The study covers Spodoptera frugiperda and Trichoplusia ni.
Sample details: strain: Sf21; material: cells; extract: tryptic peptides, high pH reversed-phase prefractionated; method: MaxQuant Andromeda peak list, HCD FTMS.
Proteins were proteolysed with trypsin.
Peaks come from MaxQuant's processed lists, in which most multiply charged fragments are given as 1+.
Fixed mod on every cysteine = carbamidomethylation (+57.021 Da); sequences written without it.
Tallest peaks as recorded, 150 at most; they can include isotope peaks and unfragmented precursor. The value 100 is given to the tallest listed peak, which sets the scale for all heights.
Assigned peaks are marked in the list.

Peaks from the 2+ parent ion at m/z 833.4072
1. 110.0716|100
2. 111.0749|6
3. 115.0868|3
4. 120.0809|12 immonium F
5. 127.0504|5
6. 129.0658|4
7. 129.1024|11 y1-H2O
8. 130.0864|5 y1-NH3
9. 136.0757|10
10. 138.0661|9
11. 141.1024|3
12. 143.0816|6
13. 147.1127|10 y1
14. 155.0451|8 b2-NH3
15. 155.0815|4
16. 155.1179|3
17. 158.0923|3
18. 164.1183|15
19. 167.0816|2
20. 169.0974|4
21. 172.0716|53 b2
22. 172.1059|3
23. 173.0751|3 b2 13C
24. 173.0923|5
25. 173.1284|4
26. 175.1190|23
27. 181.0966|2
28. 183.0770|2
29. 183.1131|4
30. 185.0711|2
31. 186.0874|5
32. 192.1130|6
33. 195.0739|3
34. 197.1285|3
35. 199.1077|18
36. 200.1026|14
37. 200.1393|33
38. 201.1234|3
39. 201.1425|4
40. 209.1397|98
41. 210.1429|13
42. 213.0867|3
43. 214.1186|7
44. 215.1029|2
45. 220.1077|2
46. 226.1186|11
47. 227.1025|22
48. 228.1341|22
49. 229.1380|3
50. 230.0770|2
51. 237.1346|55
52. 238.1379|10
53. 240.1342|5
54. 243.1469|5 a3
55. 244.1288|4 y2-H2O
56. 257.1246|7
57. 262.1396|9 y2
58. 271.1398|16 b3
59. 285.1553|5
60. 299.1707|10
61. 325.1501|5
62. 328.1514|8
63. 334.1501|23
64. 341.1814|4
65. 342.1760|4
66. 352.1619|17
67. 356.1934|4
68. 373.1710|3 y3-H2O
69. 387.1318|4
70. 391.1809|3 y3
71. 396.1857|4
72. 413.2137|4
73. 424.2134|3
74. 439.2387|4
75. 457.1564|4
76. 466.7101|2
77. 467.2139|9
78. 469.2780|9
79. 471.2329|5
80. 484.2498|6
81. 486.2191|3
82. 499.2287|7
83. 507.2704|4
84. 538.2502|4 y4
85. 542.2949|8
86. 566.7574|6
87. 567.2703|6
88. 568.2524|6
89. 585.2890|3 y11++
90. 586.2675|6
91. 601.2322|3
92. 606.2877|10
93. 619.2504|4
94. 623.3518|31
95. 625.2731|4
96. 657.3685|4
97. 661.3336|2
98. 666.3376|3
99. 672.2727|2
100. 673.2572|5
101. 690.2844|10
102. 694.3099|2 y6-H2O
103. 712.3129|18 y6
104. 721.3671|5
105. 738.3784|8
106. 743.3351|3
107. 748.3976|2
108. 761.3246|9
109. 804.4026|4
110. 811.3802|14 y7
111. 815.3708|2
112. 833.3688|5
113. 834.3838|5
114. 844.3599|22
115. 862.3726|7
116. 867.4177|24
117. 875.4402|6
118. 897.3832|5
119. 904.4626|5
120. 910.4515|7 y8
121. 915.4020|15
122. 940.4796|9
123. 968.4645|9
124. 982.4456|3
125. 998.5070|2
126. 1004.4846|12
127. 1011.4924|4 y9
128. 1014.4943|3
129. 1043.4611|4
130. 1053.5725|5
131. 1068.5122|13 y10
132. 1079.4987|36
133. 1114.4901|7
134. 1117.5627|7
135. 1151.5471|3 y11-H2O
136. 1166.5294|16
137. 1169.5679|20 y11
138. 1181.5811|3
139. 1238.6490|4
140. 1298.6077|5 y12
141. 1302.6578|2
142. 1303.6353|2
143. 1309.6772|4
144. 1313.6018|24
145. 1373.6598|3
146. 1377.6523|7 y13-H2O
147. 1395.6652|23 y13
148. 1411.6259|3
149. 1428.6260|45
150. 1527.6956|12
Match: GNVPETGTVVSSFEDK (prob. 90%)
Monoisotopic mass: 1664.7893 Da | Matched intensity: 18% | Precursor neutral mass: 1664.800 Da | Peptide ends: one end was not made by the enzyme | Residues whose order the peaks leave open: G1-N2